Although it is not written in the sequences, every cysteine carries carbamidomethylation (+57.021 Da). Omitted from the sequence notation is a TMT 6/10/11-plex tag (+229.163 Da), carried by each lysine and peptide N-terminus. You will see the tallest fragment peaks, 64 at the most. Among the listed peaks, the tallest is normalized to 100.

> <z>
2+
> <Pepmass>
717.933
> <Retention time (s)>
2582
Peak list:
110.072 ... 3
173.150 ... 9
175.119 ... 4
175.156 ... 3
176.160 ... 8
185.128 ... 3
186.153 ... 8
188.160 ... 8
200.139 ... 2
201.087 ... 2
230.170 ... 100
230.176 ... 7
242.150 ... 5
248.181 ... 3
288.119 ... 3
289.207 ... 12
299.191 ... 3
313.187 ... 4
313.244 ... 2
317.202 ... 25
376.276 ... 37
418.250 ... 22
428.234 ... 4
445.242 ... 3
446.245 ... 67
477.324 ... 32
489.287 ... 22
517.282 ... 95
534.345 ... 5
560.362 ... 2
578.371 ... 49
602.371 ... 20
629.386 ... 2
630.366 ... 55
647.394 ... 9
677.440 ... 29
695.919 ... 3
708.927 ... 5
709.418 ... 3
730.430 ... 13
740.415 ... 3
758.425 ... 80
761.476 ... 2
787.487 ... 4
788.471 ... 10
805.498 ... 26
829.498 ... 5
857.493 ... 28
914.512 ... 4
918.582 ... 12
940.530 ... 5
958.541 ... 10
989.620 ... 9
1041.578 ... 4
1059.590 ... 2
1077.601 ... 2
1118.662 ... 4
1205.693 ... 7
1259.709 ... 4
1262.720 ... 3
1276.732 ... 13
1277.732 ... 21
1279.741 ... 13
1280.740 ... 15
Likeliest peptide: SEAIQVTTK
Confidence: secure, 99%
Formula: C57[13C]8H113N13[15N]2O20; Calculated mass: 1433.8495 Da; Share of listed intensity explained: 83%
Labelled peaks:
185.128,internal AI
201.087,internal EA
230.170,intact tag
242.150,internal IQ
289.207,a1
313.187,internal AIQ
317.202,b1
376.276,y1
418.250,a2
428.234,b2-H2O
446.245,b2
477.324,y2
489.287,a3
517.282,b3
560.362,y3-H2O
578.371,y3
602.371,a4
630.366,b4
677.440,y4
708.927,precursor-H2O(2+)
709.418,precursor-NH3(2+)
730.430,a5
740.415,b5-H2O
758.425,b5
787.487,y5-H2O
788.471,y5-NH3
805.498,y5
829.498,a6
857.493,b6
918.582,y6
940.530,b7-H2O
958.541,b7
989.620,y7
1041.578,b8-H2O
1059.590,b8
1118.662,y8

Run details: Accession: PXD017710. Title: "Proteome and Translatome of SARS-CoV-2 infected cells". Species of origin: Homo sapiens. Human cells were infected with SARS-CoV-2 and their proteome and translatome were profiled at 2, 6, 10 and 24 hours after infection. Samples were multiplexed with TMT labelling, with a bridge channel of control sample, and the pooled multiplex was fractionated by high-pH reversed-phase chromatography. The sample: run type: fraction series; material: cells; fraction: 4. Digestion enzyme: trypsin. Instrument and fragmentation method: Q Exactive HF, HCD.